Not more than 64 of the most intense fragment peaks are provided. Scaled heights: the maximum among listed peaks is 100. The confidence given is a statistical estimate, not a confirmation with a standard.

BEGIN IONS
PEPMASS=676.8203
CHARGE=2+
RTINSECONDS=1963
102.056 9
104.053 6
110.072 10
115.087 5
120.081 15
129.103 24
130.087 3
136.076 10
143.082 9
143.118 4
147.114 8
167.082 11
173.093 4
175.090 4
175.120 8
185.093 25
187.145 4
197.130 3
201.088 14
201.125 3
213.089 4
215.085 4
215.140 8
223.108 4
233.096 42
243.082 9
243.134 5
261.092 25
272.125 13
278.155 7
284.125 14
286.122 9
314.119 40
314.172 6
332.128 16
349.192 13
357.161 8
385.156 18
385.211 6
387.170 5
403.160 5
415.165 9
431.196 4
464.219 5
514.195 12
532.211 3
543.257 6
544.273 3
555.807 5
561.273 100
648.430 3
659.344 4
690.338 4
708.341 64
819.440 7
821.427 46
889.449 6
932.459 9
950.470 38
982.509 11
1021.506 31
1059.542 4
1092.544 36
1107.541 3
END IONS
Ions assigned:
- y1, 147.114
- y2, 278.155
- y3, 349.192
- y4, 464.219
- y5, 561.273
- y6, 708.341
- y7, 821.427
- y8, 950.470
- y9, 1021.506
- y10, 1092.544
- b2, 261.092
- b3, 332.128
- b5, 532.211
- y1-H2O, 129.103
- y1-NH3, 130.087
- y5-H2O, 543.257
- y6-H2O, 690.338
- y8-H2O, 932.459
- b2-H2O, 243.082
- b3-H2O, 314.119
- b4-H2O, 385.156
- b5-H2O, 514.195
- a1, 102.056
- a2, 233.096
- AA-CO internal, 115.087
- AA internal, 143.082
- AE-CO internal, 173.093
- PD-CO internal, 185.093
- AE internal, 201.088
- PD internal, 213.089
- EL-CO internal, 215.140
- EL internal, 243.134
- AAE internal, 272.125
- PDA internal, 284.125
- AEL internal, 314.172
- AAEL internal, 385.211
- PDAM internal, 415.165
- FPDA internal, 431.196
- Imm-M, 104.053
- Imm-F, 120.081
Best hit: EMAAELFPDAMK - 99%
Error: +8.0 ppm
Intensity explained: 84%
Backbone bonds with an ion: 10 of 11
From protein: AMP-binding enzyme family protein (DVU_3065, Q726P1)
Position in protein: 539-550
Residues the ladder does not order: E1-M2

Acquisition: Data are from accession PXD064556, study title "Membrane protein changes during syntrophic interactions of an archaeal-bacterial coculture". Species in the dataset: Nitratidesulfovibrio vulgaris str. Hildenborough and Methanococcus maripaludis S2. Experimental condition: material: whole cells; medium: CCMA medium, anaerobic, 37 °C; time: stationary phase. Enzyme used for proteolysis: trypsin. The instrument in this experiment was Orbitrap Exploris 480; ions were fragmented by HCD.